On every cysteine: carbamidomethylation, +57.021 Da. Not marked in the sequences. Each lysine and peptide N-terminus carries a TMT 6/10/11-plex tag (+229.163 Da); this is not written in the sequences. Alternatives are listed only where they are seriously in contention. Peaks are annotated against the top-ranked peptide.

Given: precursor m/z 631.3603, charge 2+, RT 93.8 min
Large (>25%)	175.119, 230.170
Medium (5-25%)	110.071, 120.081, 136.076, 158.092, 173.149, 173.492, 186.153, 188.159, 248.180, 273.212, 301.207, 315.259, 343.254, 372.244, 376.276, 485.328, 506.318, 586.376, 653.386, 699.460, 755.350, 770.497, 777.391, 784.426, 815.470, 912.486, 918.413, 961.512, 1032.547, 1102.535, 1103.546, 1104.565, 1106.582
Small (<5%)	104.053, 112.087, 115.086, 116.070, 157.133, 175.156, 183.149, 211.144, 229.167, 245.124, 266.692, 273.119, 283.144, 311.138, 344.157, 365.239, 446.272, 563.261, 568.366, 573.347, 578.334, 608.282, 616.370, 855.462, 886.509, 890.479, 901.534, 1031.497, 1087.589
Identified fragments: y1 = 175.119 | y5 = 563.261 | y7 = 777.391 | y8 = 890.479 | y9 = 961.512 | b1 = 301.207 | b2 = 372.244 | b3 = 485.328 | b4 = 586.376 | b5 = 699.460 | b6 = 770.497 | b7 = 901.534 | y1-17 = 158.092 | y2-17 = 273.119 | y3-17 = 344.157 | b4-18 = 568.366 | a1 = 273.212 | imm. M = 104.053 | imm. R-17 = 112.087 | whole tag = 230.170
Candidates:
  AALTLAMADR (0.99)
Modifications: only the fixed ones
Monoisotopic mass: 1260.7063 Da
Share of listed intensity explained: 44%
Bonds covered: 8 of 9
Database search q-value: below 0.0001
Measured neutral mass: 1260.706 Da
Looks chimeric with: IYFMAGSSR, 2+, precursor 630.83. Ions: b2 = 506.318 | y6 = 608.282 | b3 = 653.386 | y7 = 755.350 | b4 = 784.426 | b5 = 855.462 | b6 = 912.486 | y8 = 918.413

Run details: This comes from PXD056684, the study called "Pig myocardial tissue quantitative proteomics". Species: Sus scrofa domesticus. Protease for the digest: trypsin. Instrument and fragmentation method: Orbitrap Fusion, HCD.